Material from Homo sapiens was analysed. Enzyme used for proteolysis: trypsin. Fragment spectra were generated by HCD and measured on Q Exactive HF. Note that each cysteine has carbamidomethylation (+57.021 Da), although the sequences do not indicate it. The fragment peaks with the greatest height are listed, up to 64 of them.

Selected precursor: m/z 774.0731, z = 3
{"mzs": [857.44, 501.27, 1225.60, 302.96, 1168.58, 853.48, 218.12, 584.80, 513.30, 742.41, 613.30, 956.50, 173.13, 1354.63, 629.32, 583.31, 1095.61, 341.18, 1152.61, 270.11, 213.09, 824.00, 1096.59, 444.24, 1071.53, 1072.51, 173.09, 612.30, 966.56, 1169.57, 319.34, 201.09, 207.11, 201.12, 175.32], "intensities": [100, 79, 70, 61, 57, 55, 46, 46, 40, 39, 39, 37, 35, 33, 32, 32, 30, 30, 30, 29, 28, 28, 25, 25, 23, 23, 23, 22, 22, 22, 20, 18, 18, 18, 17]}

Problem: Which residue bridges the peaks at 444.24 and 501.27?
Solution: The difference is 57.03, which corresponds to glycine (G), residue mass 57.02.

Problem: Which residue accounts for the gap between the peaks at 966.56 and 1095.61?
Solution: That is a gap of 129.05, so it matches glutamate (E) (residue mass 129.04).

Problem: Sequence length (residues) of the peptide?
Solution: Peptide length = 23 residues.

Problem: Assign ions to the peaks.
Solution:
m/z 173.09: internal EA-CO
m/z 201.09: internal EA
m/z 201.12: y2-NH3+
m/z 213.09: internal PD
m/z 270.11: internal GPD
m/z 341.18: internal PSVG
m/z 444.24: y4+
m/z 501.27: y5+
m/z 513.30: b5+
m/z 583.31: internal PSVGLE
m/z 584.80: y11++
m/z 612.30: y6-NH3+
m/z 613.30: y12++
m/z 629.32: y6+
m/z 742.41: y7+
m/z 853.48: b9+
m/z 857.44: y8+
m/z 956.50: y9+
m/z 966.56: b10+
m/z 1071.53: y10+
m/z 1095.61: b11+
m/z 1152.61: b12+
m/z 1168.58: y11+
m/z 1225.60: y12+
m/z 1354.63: y13+

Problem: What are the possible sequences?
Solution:
1. IKGDVPSVGLEGPDVDLQGPEAK, probability 99%

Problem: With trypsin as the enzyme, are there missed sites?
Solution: The number of missed sites is 1: after K2.